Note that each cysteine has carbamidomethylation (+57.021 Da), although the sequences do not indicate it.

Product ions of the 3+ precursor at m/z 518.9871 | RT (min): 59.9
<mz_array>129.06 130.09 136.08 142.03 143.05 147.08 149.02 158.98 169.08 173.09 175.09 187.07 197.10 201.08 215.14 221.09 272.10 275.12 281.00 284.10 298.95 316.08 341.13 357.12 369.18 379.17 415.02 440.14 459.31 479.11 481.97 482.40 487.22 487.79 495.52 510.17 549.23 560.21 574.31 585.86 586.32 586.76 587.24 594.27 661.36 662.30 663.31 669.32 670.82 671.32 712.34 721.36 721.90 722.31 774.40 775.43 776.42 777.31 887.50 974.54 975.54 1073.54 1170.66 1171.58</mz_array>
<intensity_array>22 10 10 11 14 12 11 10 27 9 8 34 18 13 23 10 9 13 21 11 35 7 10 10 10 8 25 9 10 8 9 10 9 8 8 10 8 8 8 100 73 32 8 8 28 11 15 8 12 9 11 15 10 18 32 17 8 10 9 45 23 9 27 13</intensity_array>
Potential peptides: {"ITGLPVSIISDAIKK": "almost certain"}
PTMs: none | Backbone bonds with an ion: 13 of 14
What each peak is:
  129.06 y1-H2O+
  147.08 y1+
  187.07 a2+
  197.10 b2-H2O+
  215.14 b2+
  272.10 b3+
  275.12 y2+
  459.31 y4+
  482.40 b10-H2O++ or b5+
  487.79 y9++
  549.23 b11++
  574.31 y5+
  585.86 y11++
  661.36 y6+
  662.30 y6+ isotope
  670.82 y13++
  721.36 y14++
  774.40 y7+
  775.43 y7+ isotope
  887.50 y8+
  974.54 y9+
  975.54 y9+ isotope
  1073.54 y10+
  1170.66 y11+
  1171.58 y11+ isotope

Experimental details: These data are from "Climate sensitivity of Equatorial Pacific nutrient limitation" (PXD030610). Sample details: organism: marine plankton community; material: filtered near-surface seawater particles. Digest: trypsin. The instrument used was Orbitrap Fusion. Expect fragment mass errors of up to 0.5 m/z.